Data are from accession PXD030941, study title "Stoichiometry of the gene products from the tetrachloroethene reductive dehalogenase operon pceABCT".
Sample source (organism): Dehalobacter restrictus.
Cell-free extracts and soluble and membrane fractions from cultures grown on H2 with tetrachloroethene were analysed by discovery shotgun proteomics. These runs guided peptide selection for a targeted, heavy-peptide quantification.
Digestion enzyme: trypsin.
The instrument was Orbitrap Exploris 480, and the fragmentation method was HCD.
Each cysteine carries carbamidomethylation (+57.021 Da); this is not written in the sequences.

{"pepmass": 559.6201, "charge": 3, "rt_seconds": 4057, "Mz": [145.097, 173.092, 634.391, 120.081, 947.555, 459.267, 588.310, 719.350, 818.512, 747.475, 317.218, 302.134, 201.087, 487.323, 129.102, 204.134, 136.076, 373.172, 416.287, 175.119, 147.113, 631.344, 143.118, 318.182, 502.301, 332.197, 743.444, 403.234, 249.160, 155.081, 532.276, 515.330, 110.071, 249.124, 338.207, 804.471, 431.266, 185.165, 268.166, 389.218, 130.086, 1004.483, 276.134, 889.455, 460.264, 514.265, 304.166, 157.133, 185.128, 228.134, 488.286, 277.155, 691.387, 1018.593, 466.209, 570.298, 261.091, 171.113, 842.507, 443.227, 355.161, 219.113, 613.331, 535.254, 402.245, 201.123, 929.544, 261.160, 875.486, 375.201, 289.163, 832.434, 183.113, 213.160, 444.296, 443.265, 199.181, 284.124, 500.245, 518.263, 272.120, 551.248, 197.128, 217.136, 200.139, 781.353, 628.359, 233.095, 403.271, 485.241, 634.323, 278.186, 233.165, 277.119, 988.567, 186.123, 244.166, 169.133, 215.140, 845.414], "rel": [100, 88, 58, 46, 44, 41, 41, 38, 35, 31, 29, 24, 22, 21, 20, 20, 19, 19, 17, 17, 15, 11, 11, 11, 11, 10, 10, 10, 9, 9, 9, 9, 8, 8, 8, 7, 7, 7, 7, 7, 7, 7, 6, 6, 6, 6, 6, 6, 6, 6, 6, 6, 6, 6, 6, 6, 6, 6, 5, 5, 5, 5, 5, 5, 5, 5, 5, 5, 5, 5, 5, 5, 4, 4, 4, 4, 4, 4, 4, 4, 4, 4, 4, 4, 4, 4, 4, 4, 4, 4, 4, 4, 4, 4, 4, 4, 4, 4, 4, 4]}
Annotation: 120.081 -> imm F | 129.102 -> a2 | 175.119 -> y1 | 276.134 -> int(GFA) | 289.163 -> y2 | 304.166 -> b3 | 332.197 -> int(FAL) | 375.201 -> b4 | 389.218 -> int(GFAL) | 402.245 -> y3 | 459.267 -> y4 | 488.286 -> b5 | 570.298 -> y5-H2O | 588.310 -> y5 | 719.350 -> y6 | 832.434 -> y7 | 845.414 -> b9 | 889.455 -> y8 | 1004.483 -> y9
Proposed peptide: VGFALGQDGLMEGLNR
Chance of being right: 99%
PTMs: none
Elemental formula: C72H117N21O23S
Calculated mass: 1675.8352 Da
Precursor mass error: +2.0 ppm
Explained intensity: 23%
Cleavages seen: 12 of 15
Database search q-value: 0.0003
Protein: Histidinol-phosphate aminotransferase (hisC, A0A857DL32)
Organism: Dehalobacter restrictus
Precursor neutral mass: 1675.838 Da
Order not shown by the fragments: V1-F3, G6-Q7
Apparently also in the isolation window: TAEAIFAVLGK (2+), giving 147.113 -> y1 | 173.092 -> b2 | 204.134 -> y2 | 302.134 -> b3 | 317.218 -> y3 | 373.172 -> b4 | 416.287 -> y4 | 487.323 -> y5 | 634.391 -> y6 | 747.475 -> y7 | 818.512 -> y8 | 947.555 -> y9 | 1018.593 -> y10